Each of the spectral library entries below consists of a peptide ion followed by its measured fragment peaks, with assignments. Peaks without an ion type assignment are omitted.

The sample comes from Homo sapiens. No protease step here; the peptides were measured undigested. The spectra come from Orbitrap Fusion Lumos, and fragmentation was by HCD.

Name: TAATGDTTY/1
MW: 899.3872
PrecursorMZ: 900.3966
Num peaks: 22
145.10 43 a2
173.09 100 b2
244.13 86 b3
256.09 18 internal TGD-H2O
274.10 83 internal TGD
283.13 33 y2
327.17 20 b4-H2O
345.14 61 internal ATGD
345.18 29 b4
375.15 61 internal TGDT
384.19 26 b5-H2O
499.22 44 b6-H2O
517.23 35 b6
538.22 23 y5-H2O
600.26 39 b7-H2O
618.27 14 b7
639.26 20 y6-H2O
657.27 24 y6
701.31 21 b8-H2O
710.30 13 y7-H2O
728.31 14 y7
882.38 17 parent-H2O
Confidence in the match: confident, 99%

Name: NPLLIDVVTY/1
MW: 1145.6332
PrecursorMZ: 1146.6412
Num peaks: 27
183.15 6 internal PL-CO
199.18 4 internal LL-CO
201.12 4 internal VT
211.14 13 internal PL
212.10 30 b2
227.18 7 internal LL
229.12 3 internal ID
297.19 13 a3
324.23 28 internal PLL
325.19 100 b3
328.19 7 internal IDV
342.20 9 internal LID
410.28 8 a4
437.31 6 internal PLLI
438.27 77 b4
441.27 5 internal LIDV
455.29 5 internal LLID
523.36 3 a5
534.33 19 b5-NH3
551.36 14 b5
552.34 23 internal PLLID
648.37 5 b6-H2O
651.41 5 internal PLLIDV
666.38 44 b6
737.46 5 a7
748.42 9 b7-NH3
765.45 11 b7
Confidence in the match: confident, 99%

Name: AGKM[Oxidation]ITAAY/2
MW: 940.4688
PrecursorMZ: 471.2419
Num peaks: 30
115.09 5 internal AA-CO
129.07 4 b2
136.08 47 immonium Y
143.08 7 internal AA
145.10 7 internal TA-CO
155.08 6 internal TA-H2O
173.09 9 internal TA
182.08 100 y1
226.12 4 internal TAA-H2O
244.13 5 internal TAA
253.12 37 y2
257.16 6 b3
336.18 8 b7-H2O++
345.19 11 b7++
380.70 4 b8++
404.20 5 b4
453.28 4 b5-CH4SO
489.29 7 a5
517.28 12 b5
554.33 4 b6-CH4SO
600.32 8 b6-H2O
618.33 10 b6
625.37 16 b7-CH4SO
661.37 4 a7
671.35 12 b7-H2O
689.37 34 b7
696.40 13 b8-CH4SO
732.41 5 a8
742.39 6 b8-H2O
760.40 18 b8
Confidence in the match: confident, 99%

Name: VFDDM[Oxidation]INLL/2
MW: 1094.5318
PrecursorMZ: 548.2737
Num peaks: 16
120.08 100 immonium F
132.10 79 y1
219.15 62 a2
245.19 39 y2
247.14 15 b2
375.17 11 internal M[Oxidation]IN
378.10 39 internal DDM[Oxidation]
491.18 12 internal DDM[Oxidation]I
525.16 11 internal FDDM[Oxidation]
624.23 68 b5
709.32 11 a6
737.32 28 b6
787.36 13 b7-CH4SO
833.35 11 b7-H2O
851.36 51 b7
964.44 26 b8
Confidence in the match: confident, 98%

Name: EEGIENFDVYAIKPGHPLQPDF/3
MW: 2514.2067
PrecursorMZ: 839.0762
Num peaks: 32
120.08 49 immonium F
136.08 46 immonium Y
155.08 13 internal PG
185.09 20 internal PD-CO
213.09 69 internal PD
231.10 63 a2
241.08 63 b2-H2O
244.09 16 internal EN
259.09 32 b2
262.12 15 internal NF
263.10 15 y2-H2O
281.11 20 y2
298.10 29 b3-H2O
316.11 49 b3
339.20 43 internal PLQ
378.17 99 y3
411.19 31 b4-H2O
420.24 27 internal KPGH
488.21 28 y4-H2O
506.23 21 y4
630.34 51 internal PGHPLQ
716.36 41 y6
741.89 16 y13++
791.42 18 y14++
922.48 17 y16++
979.49 24 y17++
1007.49 100 y9
1044.01 15 y18++
1135.59 67 y10
1248.67 17 y11
1319.71 77 y12
1482.77 42 y13
Confidence in the match: confident, 99%